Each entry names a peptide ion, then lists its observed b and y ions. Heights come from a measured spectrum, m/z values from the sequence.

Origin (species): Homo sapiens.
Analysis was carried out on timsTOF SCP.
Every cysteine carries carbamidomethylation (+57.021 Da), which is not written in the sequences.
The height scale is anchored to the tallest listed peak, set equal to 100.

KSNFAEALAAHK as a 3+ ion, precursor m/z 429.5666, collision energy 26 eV
(957.515 5.3) [y9]
(861.446 9.1) [b8]
(810.447 19.1) [y8]
(748.362 60.4) [b7]
(739.410 50.4) [y7]
(677.325 41.7) [b6]
(610.367 57.4) [y6]
(579.799 22.8) [y11++]
(548.283 72.7) [b5]
(539.330 63.8) [y5]
(502.264 28.5) [b10++]
(479.261 24.0) [y9++]
(477.246 80.8) [b4]
(426.246 100.0) [y4]
(374.685 18.9) [b7++]
(370.208 20.9) [y7++]
(355.209 25.5) [y3]
(339.166 15.5) [b6++]
(330.177 30.8) [b3]
(305.687 24.7) [y6++]
(284.172 71.3) [y2]
(274.645 26.4) [b5++]
(270.169 26.8) [y5++]
(216.134 11.9) [b2]

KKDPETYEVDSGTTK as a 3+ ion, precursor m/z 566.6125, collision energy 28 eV
(999.463 29.0) [y9]
(991.473 42.1) [b8]
(862.430 37.2) [b7]
(836.400 82.8) [y8]
(785.368 77.9) [y14++]
(776.362 65.5) [b14++]
(707.357 61.4) [y7]
(699.367 82.8) [b6]
(663.807 74.5) [y12++]
(646.804 64.2) [b11++]
(608.289 62.7) [y6]
(603.288 64.2) [b10++]
(598.320 71.7) [b5]
(545.774 46.2) [b9++]
(500.235 68.9) [y9++]
(496.240 87.6) [b8++]
(493.262 71.7) [y5]
(431.719 96.5) [b7++]
(406.230 51.7) [y4]
(372.224 43.5) [b3]
(354.182 68.9) [y7++]
(350.187 100.0) [b6++]
(349.208 66.2) [y3]
(248.160 34.5) [y2]

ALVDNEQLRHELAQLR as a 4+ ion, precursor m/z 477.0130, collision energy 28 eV
(811.424 83.3) [y13++]
(809.421 43.3) [b14++]
(770.368 44.2) [b7]
(753.910 96.7) [y12++]
(745.392 85.8) [b13++]
(729.425 37.5) [y6]
(696.889 94.2) [y11++]
(632.368 100.0) [y10++]
(600.383 87.5) [y5]
(588.810 7.5) [b10++]
(568.338 94.2) [y9++]
(487.299 45.8) [y4]
(433.746 71.7) [y7++]
(416.262 50.8) [y3]

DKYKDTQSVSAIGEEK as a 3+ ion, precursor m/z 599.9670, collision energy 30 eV
(1263.606 14.1) [y12]
(1152.553 23.4) [b10]
(1065.521 14.1) [b9]
(1047.532 9.9) [y10]
(966.453 24.8) [b8]
(919.473 20.1) [y9]
(879.421 22.6) [b7]
(832.441 13.5) [y8]
(826.394 16.5) [b15++]
(777.886 41.3) [y14++]
(751.362 25.9) [b6]
(733.373 98.9) [y7]
(696.354 13.2) [y13++]
(668.841 26.2) [b12++]
(650.314 13.0) [b5]
(646.341 100.0) [y6]
(612.299 19.8) [b11++]
(576.780 32.5) [b10++]
(575.304 39.4) [y5]
(535.287 31.1) [b4]
(533.264 41.3) [b9++]
(483.730 68.3) [b8++]
(462.219 44.9) [y4]
(460.240 41.0) [y9++]
(440.214 27.3) [b7++]
(416.724 22.9) [y8++]
(407.193 20.9) [b3]
(405.198 27.5) [y3]
(376.185 28.9) [b6++]
(367.190 44.1) [y7++]
(276.155 19.3) [y2]
(244.129 17.9) [b2]

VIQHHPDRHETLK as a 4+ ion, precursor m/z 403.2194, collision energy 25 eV
(995.527 33.2) [y8]
(783.447 38.9) [y6]
(699.355 5.8) [y11++]
(635.326 54.8) [y10++]
(627.346 17.8) [y5]
(566.797 67.3) [y9++]
(498.267 100.0) [y8++]
(490.287 29.8) [y4]
(361.245 64.4) [y3]
(341.218 19.7) [b3]

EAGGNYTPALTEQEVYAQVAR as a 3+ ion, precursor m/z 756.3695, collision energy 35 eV
(1075.505 42.8) [b11]
(1063.553 49.0) [y9]
(974.458 34.0) [b10]
(935.495 25.2) [y8]
(861.374 74.2) [b9]
(806.452 32.0) [y7]
(787.912 52.4) [y14++]
(739.386 73.5) [y13++]
(707.383 57.8) [y6]
(693.284 46.9) [b7]
(592.236 51.0) [b6]
(544.320 89.1) [y5]
(473.283 53.8) [y4]
(403.730 13.6) [y7++]
(354.195 100.0) [y6++]

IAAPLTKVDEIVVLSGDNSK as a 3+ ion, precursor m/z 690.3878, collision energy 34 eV
(1250.735 28.3) [b12]
(1151.667 36.7) [b11]
(1038.583 19.0) [b10]
(1031.573 19.0) [y10]
(978.536 21.9) [y19++]
(943.017 66.7) [y18++]
(918.509 34.6) [b18++]
(918.489 52.3) [y9]
(909.540 21.1) [b9]
(907.499 48.5) [y17++]
(819.421 100.0) [y8]
(803.974 24.0) [b16++]
(802.430 31.2) [y15++]
(794.513 29.1) [b8]
(751.907 56.5) [y14++]
(720.352 71.3) [y7]
(695.445 30.4) [b7]
(675.406 38.0) [b13++]
(638.325 31.2) [y12++]
(625.871 56.5) [b12++]
(607.268 55.7) [y6]
(576.337 43.5) [b11++]
(567.350 39.2) [b6]
(520.236 73.8) [y5]
(519.795 53.2) [b10++]
(466.302 67.1) [b5]
(463.215 33.8) [y4]
(459.748 57.4) [y9++]
(410.214 65.4) [y8++]
(360.680 51.5) [y7++]
(353.218 39.2) [b4]
(348.226 39.7) [b7++]
(348.188 43.5) [y3]
(256.166 34.2) [b3]

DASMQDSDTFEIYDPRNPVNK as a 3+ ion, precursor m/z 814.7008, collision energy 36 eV
(1340.531 24.1) [b12]
(1102.564 33.2) [y9]
(1085.000 58.3) [y18++]
(1019.479 25.1) [y17++]
(955.450 74.9) [y16++]
(939.501 42.2) [y8]
(897.936 43.3) [y15++]
(824.474 67.4) [y7]
(796.907 69.5) [y13++]
(746.383 57.8) [y12++]
(735.261 38.0) [b7]
(727.421 50.2) [y6]
(672.849 31.0) [y11++]
(648.229 35.3) [b6]
(608.328 64.2) [y10++]
(571.320 58.8) [y5]
(551.786 46.0) [y9++]
(533.202 18.2) [b5]
(412.741 67.4) [y7++]
(405.144 25.7) [b4]
(274.103 100.0) [b3]

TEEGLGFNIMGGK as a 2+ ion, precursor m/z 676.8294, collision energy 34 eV
(1122.561 21.1) [y11]
(993.519 39.8) [y10]
(961.463 78.2) [b9]
(823.413 100.0) [y8]
(619.323 95.5) [y6]
(417.162 33.8) [b4]
(392.196 41.4) [y4]
(360.140 85.7) [b3]
(261.156 77.4) [y3]

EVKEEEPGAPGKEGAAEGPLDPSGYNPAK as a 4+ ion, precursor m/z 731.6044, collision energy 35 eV
(1123.527 32.4) [b11]
(1045.997 86.6) [b21++]
(988.484 25.1) [b20++]
(969.452 45.2) [b9]
(883.416 49.7) [b18++]
(854.905 57.0) [b17++]
(841.394 38.5) [b7]
(833.415 28.5) [y8]
(736.362 72.1) [y7]
(626.314 15.1) [b12++]
(579.793 100.0) [y11++]
(486.256 28.5) [b4]
(474.725 49.7) [y9++]
(429.246 31.3) [y4]
(417.211 60.9) [y8++]
(357.213 55.3) [b3]
(315.203 53.1) [y3]
(308.153 81.5) [b5++]

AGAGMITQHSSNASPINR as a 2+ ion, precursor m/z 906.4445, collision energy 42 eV
(1311.640 85.5) [y12]
(1210.592 83.5) [y11]
(954.446 64.9) [b10]
(945.475 69.1) [y9]
(867.414 79.4) [b9]
(858.443 88.7) [y8]
(730.355 100.0) [b8]
(657.368 63.9) [y6]
(602.297 79.4) [b7]
(586.331 58.7) [y5]
(499.299 92.8) [y4]
(388.165 23.7) [b5]
(257.124 64.9) [b4]